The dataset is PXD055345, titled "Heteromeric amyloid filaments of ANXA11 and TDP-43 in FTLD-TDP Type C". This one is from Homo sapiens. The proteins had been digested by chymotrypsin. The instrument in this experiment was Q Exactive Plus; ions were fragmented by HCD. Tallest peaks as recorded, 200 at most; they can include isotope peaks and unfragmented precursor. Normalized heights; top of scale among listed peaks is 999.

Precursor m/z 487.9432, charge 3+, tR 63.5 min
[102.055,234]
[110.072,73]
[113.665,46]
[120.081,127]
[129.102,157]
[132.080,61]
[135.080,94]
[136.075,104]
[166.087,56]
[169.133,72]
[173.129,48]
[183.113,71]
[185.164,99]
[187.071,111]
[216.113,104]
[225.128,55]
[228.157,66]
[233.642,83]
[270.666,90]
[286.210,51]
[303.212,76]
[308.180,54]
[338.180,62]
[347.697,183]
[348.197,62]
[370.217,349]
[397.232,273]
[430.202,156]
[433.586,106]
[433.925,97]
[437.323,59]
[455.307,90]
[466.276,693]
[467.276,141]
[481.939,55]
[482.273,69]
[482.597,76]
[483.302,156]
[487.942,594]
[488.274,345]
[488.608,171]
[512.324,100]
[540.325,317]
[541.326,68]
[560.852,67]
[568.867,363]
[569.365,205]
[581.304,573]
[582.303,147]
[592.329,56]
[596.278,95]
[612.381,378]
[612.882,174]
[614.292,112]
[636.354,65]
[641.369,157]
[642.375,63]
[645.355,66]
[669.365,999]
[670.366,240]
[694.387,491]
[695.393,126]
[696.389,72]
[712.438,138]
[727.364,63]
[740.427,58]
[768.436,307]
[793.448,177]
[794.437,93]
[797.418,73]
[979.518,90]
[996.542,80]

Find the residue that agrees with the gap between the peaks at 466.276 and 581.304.
That is a gap of 115.028, so it matches aspartate (D) (residue mass 115.027).

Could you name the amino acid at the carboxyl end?
That is tyrosine (Y).

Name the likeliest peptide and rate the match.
{"RVNIGEVLDKRY": "confident"}

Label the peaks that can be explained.
m/z 102.06: imm E
m/z 120.08: b2-NH3(2+)
m/z 136.08: imm Y
m/z 187.07: int. GE
m/z 225.13: y3-NH3(2+)
m/z 233.64: y3(2+)
m/z 270.67: b5(2+)
m/z 338.18: y2
m/z 347.70: y5(2+)
m/z 348.20: y5(2+)+i
m/z 370.22: b3
m/z 397.23: y6(2+)
m/z 455.31: a4
m/z 466.28: y3
m/z 467.28: y3+i
m/z 481.94: prec-H2O(3+)
m/z 482.27: prec-NH3(3+)
m/z 483.30: b4
m/z 487.94: prec(3+)
m/z 488.27: prec(3+)+i
m/z 488.61: prec(3+)+2i
m/z 540.33: b5
m/z 541.33: b5+i
m/z 581.30: y4
m/z 582.30: y4+i
m/z 641.37: a6
m/z 642.38: a6+i
m/z 669.37: b6
m/z 670.37: b6+i
m/z 694.39: y5
m/z 695.39: y5+i
m/z 768.44: b7
m/z 793.45: y6
m/z 979.52: y8
m/z 996.54: b9

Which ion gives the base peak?
The ion at m/z 669.365 is b6, corresponding to the first 6 residues (RVNIGE), charge 1+.

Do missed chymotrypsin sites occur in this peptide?
Count: 1. Location: after L8.

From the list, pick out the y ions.
y2, y3, y4, y5, y6 and y8.